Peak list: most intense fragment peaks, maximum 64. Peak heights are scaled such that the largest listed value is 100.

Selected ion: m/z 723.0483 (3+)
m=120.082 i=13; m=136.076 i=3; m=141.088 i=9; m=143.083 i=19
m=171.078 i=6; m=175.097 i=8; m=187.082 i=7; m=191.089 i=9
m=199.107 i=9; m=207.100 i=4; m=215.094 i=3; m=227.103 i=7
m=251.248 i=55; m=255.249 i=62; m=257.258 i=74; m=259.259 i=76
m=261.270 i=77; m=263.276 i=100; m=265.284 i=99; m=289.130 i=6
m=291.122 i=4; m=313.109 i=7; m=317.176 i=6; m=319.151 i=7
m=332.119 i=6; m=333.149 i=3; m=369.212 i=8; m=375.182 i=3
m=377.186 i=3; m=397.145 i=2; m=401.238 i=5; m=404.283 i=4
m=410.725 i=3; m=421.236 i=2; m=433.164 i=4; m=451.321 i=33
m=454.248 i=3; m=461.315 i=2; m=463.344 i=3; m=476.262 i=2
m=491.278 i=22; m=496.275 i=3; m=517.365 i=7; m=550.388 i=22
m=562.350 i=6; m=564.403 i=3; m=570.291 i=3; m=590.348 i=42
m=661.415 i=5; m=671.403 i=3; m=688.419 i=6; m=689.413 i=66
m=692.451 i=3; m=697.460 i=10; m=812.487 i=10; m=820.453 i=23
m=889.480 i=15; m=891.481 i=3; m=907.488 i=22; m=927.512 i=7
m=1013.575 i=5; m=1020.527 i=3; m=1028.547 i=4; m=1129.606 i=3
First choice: (+304.21)-ADVVMSMTTDDFVK(+304.21), almost certain
Mods: a TMTpro tag on the N-terminus and a TMTpro tag on K14
Calculated mass: 2166.1198 Da
Precursor error: +1.5 ppm
Matched intensity: 29%
Cleavages seen: 12 of 13
Fragment ions:
m=120.082 i=13 (Imm-F); m=136.076 i=3 (?); m=141.088 i=9 (?); m=143.083 i=19 (?)
m=171.078 i=6 (?); m=175.097 i=8 (?); m=187.082 i=7 (?); m=191.089 i=9 (?)
m=199.107 i=9 (?); m=207.100 i=4 (?); m=215.094 i=3 (?); m=227.103 i=7 (?)
m=251.248 i=55 (?); m=255.249 i=62 (?); m=257.258 i=74 (?); m=259.259 i=76 (?)
m=261.270 i=77 (?); m=263.276 i=100 (?); m=265.284 i=99 (?); m=289.130 i=6 (?)
m=291.122 i=4 (?); m=313.109 i=7 (?); m=317.176 i=6 (?); m=319.151 i=7 (?)
m=332.119 i=6 (?); m=333.149 i=3 (?); m=369.212 i=8 (?); m=375.182 i=3 (?)
m=377.186 i=3 (?); m=397.145 i=2 (?); m=401.238 i=5 (?); m=404.283 i=4 (?)
m=410.725 i=3 (?); m=421.236 i=2 (?); m=433.164 i=4 (?); m=451.321 i=33 (y1+)
m=454.248 i=3 (?); m=461.315 i=2 (?); m=463.344 i=3 (?); m=476.262 i=2 (?)
m=491.278 i=22 (b2+); m=496.275 i=3 (?); m=517.365 i=7 (?); m=550.388 i=22 (y2+)
m=562.350 i=6 (a3+); m=564.403 i=3 (?); m=570.291 i=3 (?); m=590.348 i=42 (b3+)
m=661.415 i=5 (?); m=671.403 i=3 (b4-H2O+); m=688.419 i=6 (?); m=689.413 i=66 (b4+)
m=692.451 i=3 (?); m=697.460 i=10 (y3+); m=812.487 i=10 (y4+); m=820.453 i=23 (b5+)
m=889.480 i=15 (b6-H2O+); m=891.481 i=3 (?); m=907.488 i=22 (b6+); m=927.512 i=7 (y5+)
m=1013.575 i=5 (?); m=1020.527 i=3 (b7-H2O+); m=1028.547 i=4 (y6+); m=1129.606 i=3 (y7+)

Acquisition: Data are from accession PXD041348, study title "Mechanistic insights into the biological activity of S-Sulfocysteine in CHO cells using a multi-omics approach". The analysed material came from Cricetulus griseus. Cell pellets lysed in RIPA, reduced/alkylated, on-bead trypsin digestion (KingFisher), TMTpro 16plex labeling, mixed, high-pH reversed-phase fractionation; nanoLC on Aurora C18 column with timsTOF Pro in DDA-PASEF positive mode. The sample: run type: fraction series; strain: CHO-K1 GS; material: cells; extract: tryptic peptides, high pH reversed-phase fraction; fraction: fraction 3. The peptides come from proteins digested with trypsin. The peptides were measured on timsTOF Pro.